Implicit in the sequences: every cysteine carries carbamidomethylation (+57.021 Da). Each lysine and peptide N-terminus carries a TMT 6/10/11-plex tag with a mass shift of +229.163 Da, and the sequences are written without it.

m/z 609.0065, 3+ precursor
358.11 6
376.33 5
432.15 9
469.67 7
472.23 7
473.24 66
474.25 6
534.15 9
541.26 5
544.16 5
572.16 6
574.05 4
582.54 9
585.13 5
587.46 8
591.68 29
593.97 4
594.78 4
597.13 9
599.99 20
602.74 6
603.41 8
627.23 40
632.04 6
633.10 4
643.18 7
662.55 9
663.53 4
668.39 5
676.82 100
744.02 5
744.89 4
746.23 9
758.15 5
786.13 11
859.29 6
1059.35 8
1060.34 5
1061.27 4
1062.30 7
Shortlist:
1. VMAVNHGEDAVPK, 99%
Chemical formula: C74[13C]8H135N19[15N]2O23S
Calculated monoisotopic mass: 1823.9969 Da
Error: +0.4 ppm
Explained intensity: 62%
Backbone bonds with an ion: 6 of 12
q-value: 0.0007
Protein's organism: Mus musculus
Peaks accounted for: 473.24 (y(2) +PK); 572.16 (y(3) +V); 643.18 (y(4) +A); 758.15 (y(5) +D); 541.26 (y(8)++ +HGE); 469.67 (b(7)++); 534.15 (b(8)++ +E); 591.68 (b(9)++ +D); 627.23 (b(10)++ +A); 676.82 (b(11)++ +V); 358.11 (y(1)-H2O); 582.54 (b(9)-H2O++); 474.25 (y(2) M+1)

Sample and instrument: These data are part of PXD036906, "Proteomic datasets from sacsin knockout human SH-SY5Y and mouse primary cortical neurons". The analysed material came from Mus musculus. Digestion: trypsin. How were the ions fragmented? By CID. Low-resolution MS/MS; allow 0.5 m/z on fragment masses.